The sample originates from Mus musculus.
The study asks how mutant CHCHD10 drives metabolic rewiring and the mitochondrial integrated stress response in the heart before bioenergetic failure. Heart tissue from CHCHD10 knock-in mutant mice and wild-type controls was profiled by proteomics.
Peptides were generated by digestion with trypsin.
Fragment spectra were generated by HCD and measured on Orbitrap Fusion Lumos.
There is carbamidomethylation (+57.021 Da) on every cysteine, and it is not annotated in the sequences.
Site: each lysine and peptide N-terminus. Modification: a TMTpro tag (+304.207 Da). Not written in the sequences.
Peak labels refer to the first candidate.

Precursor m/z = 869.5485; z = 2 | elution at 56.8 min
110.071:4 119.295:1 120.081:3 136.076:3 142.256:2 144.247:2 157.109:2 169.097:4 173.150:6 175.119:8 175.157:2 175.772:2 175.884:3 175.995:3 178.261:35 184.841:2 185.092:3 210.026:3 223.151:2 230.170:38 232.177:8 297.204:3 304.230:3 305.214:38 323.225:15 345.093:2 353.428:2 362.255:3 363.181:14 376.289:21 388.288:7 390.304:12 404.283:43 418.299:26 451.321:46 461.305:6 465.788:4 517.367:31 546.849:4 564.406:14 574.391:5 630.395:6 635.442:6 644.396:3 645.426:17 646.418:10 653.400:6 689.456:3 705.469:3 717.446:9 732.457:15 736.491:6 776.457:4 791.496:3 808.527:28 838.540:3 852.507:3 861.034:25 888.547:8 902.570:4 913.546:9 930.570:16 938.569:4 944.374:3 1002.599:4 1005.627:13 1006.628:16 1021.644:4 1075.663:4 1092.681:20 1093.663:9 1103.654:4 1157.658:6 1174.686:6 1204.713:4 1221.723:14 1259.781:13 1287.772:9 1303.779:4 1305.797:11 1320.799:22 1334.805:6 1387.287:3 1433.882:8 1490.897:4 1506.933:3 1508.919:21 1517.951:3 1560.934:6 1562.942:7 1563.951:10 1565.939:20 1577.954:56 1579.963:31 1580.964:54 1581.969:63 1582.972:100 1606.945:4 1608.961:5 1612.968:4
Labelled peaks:
- 451.32: y_1 +K
- 564.41: y_2 +I
- 808.53: y_4 +PF
- 1021.64: y_6 +GR
- 1092.68: y_7 +A
- 546.85: y_7 2+
- 1221.72: y_8 +E
- 1320.80: y_9 +V
- 418.30: b_1 +L
- 517.37: b_2 +V
- 646.42: b_3 +E
- 717.45: b_4 +A
- 930.57: b_6 +GR
- 465.79: b_6 2+
- 1174.69: b_8 +PF
- 1287.77: b_9 +I
- 644.40: b_9 2+
- 791.50: y_4-NH3
- 1075.66: y_7-NH3
- 1204.71: y_8-NH3
- 1303.78: y_9-NH3
- 913.55: b_6-NH3
- 1157.66: b_8-NH3
- 390.30: a_1
- 689.46: a_4
- 902.57: a_6
- 1259.78: a_9
- 861.03: precursor-NH3 2+
- 120.08: imm(F)
- 305.21: intact tag
Likeliest peptide: LVEAGRPFIK
Est. probability: 99%
Calculated monoisotopic mass: 1737.0798 Da
Mass error: +1.5 ppm
Explained intensity: 33%
Cleavages seen: 7 of 9
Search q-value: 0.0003
Protein match: Short/branched chain specific acyl-CoA dehydrogenase, mitochondrial (Acadsb, Q9DBL1)
Organism: Mus musculus
Likely interfering peptide: VLQSPATTALK, 2+, precursor 869.04. Ions: y_3 635.44, b_3 645.43, b_4 732.46, y_4 736.49, y_7 1005.63